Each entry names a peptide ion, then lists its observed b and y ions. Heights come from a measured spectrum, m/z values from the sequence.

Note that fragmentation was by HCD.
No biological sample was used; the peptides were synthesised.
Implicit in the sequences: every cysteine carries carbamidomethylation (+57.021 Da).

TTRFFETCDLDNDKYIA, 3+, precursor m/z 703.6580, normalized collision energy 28
203.103;4 (b2),
203.139;18 (y2),
359.204;9 (b3),
366.202;1 (y3),
391.695;4 (b6(2+)),
442.219;7 (b7(2+)),
476.243;1 (y8(2+)),
494.297;3 (y4),
506.272;6 (b4),
522.234;3 (b8(2+)),
579.748;13 (b9(2+)),
609.324;3 (y5),
653.341;19 (b5),
693.803;3 (b11(2+)),
723.367;5 (y6),
750.825;2 (b12(2+)),
782.383;36 (b6),
808.338;7 (b13(2+)),
838.394;14 (y7),
872.386;18 (b14(2+)),
883.431;21 (b7),
951.478;5 (y8),
953.917;100 (b15(2+)),
953.936;100 (y15(2+)),
1010.459;10 (b16(2+)),
1043.462;7 (b8),
1066.505;5 (y9),
1158.488;25 (b9),
1226.536;2 (y10),
1271.573;10 (b10),
1386.599;8 (b11),
1500.642;5 (b12),
1615.669;8 (b13),
1743.764;1 (b14)

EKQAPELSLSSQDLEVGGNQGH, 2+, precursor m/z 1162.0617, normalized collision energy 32
156.077;34 (y1),
213.098;32 (y2),
258.145;19 (b2),
341.157;14 (y3),
386.203;34 (b3),
455.200;12 (y4),
457.241;43 (b4),
512.221;21 (y5),
569.243;100 (y6),
668.311;56 (y7),
683.336;3 (b6),
796.420;14 (b7),
797.354;26 (y8),
883.452;4 (b8),
910.438;33 (y9),
933.945;13 (y18(2+)),
969.464;5 (y19(2+)),
996.536;9 (b9),
1025.465;21 (y10),
1083.568;4 (b10),
1097.540;5 (y21(2+)),
1240.555;23 (y12),
1298.659;8 (b12),
1327.587;31 (y13),
1413.686;4 (b13),
1440.671;15 (y14),
1527.703;19 (y15),
1655.812;3 (b15)

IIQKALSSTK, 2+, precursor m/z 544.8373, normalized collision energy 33
147.113;19 (y1),
227.175;45 (b2),
248.160;10 (y2),
335.193;9 (y3),
355.234;19 (b3),
367.724;3 (y7(2+)),
422.225;25 (y4),
431.753;34 (y8(2+)),
483.329;2 (b4),
488.295;70 (y9(2+)),
535.309;22 (y5),
554.366;9 (b5),
606.346;60 (y6),
667.450;5 (b6),
734.441;69 (y7),
754.482;3 (b7),
841.514;2 (b8),
862.499;100 (y8),
942.562;2 (b9),
975.583;12 (y9)

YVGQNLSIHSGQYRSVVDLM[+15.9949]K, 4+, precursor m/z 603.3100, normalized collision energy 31
147.113;30 (y1),
263.139;48 (b2),
294.148;18 (y2),
320.160;5 (b3),
407.232;34 (y3),
512.593;6 (y13(3+)),
522.259;8 (y4),
550.280;4 (b10(2+)),
550.287;4 (y14(3+)),
562.262;3 (b5),
579.298;12 (y15(3+)),
616.993;6 (y16(3+)),
621.328;7 (y5),
630.327;4 (b17(3+)),
655.007;21 (y17(3+)),
656.340;12 (y11(2+)),
675.346;4 (b6),
697.693;5 (y18(3+)),
699.856;32 (y12(2+)),
706.364;6 (b19(3+)),
716.700;100 (y19(3+)),
749.723;7 (y20(3+)),
762.378;7 (b7),
768.385;55 (y13(2+)),
807.428;3 (y7),
824.927;20 (y14(2+)),
868.443;56 (y15(2+)),
924.985;19 (y16(2+)),
982.007;19 (y17(2+)),
1002.500;3 (b18(2+)),
1398.705;3 (y12)

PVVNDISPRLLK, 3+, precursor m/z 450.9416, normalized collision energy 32
147.113;66 (y1),
187.144;22 (y3(2+)),
197.128;100 (b2),
260.197;15 (y2),
296.197;16 (b3),
410.240;13 (b4),
413.779;18 (y7(2+)),
525.267;62 (b5),
528.314;35 (y9(2+)),
546.314;17 (b10(2+)),
577.848;48 (y10(2+)),
626.435;52 (y5),
713.467;84 (y6),
826.551;20 (y7),
941.578;23 (y8),
1055.621;31 (y9)

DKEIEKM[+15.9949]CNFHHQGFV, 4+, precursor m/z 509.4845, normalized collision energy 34
118.086;100 (y1),
187.090;1 (b3(2+)),
244.129;31 (b2),
265.155;20 (y2),
373.172;32 (b3),
436.214;1 (y7(2+)),
450.235;2 (y4),
486.256;11 (b4),
493.236;2 (y8(2+)),
529.234;14 (b12(3+)),
554.922;2 (y13(3+)),
571.921;16 (b13(3+)),
582.755;4 (b9(2+)),
587.294;3 (y5),
590.928;61 (b14(3+)),
597.936;2 (y14(3+)),
615.298;5 (b5),
710.816;9 (y11(2+)),
724.818;19 (b11(2+)),
743.393;4 (b6),
793.348;10 (b12(2+)),
885.888;6 (b14(2+))

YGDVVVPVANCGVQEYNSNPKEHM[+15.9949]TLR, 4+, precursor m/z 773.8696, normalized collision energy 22
175.119;1 (y1),
221.092;2 (b2),
336.119;10 (b3),
435.187;13 (b4),
534.256;22 (b5),
545.591;1 (y13(3+)),
571.293;1 (y9(2+)),
588.277;5 (y14(3+)),
614.809;1 (y10(2+)),
621.300;1 (y15(3+)),
633.324;30 (b6),
640.307;1 (y16(3+)),
671.830;2 (y11(2+)),
673.345;1 (y5),
693.651;3 (y17(3+)),
730.377;2 (b7),
731.665;4 (y18(3+)),
753.362;6 (y12(2+)),
755.344;5 (y19(3+)),
788.367;1 (y20(3+)),
802.388;1 (y6),
817.883;7 (y13(2+)),
820.718;100 (y21(3+)),
829.445;2 (b8),
853.741;20 (y22(3+)),
881.912;16 (y14(2+)),
886.764;2 (y23(3+)),
900.483;1 (b9),
919.786;1 (y24(3+)),
931.447;2 (y15(2+)),
959.957;7 (y16(2+)),
1014.525;1 (b10),
1027.535;1 (y8),
1039.973;2 (y17(2+)),
1096.994;3 (y18(2+)),
1132.513;4 (y19(2+)),
1174.556;1 (b11),
1182.047;1 (y20(2+)),
1230.573;3 (y21(2+)),
1231.578;4 (b12),
1330.646;1 (b13)

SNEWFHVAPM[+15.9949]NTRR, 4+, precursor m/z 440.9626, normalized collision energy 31
175.119;25 (y1),
202.082;31 (b2),
264.138;3 (y6(3+)),
273.659;2 (y4(2+)),
331.125;5 (b3),
366.526;80 (y9(3+)),
395.703;37 (y6(2+)),
415.549;63 (y10(3+)),
431.222;63 (y7(2+)),
477.575;17 (y11(3+)),
480.756;100 (y8(2+)),
520.589;15 (y12(3+)),
546.311;4 (y4),
549.285;89 (y9(2+)),
558.604;7 (y13(3+)),
622.819;54 (y10(2+)),
715.859;9 (y11(2+))

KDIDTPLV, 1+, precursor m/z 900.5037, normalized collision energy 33
231.170;13 (y2),
244.129;49 (b2),
328.223;68 (y3),
357.213;58 (b3),
429.271;27 (y4),
472.240;57 (b4),
573.288;100 (b5),
670.341;8 (b6),
783.425;20 (b7)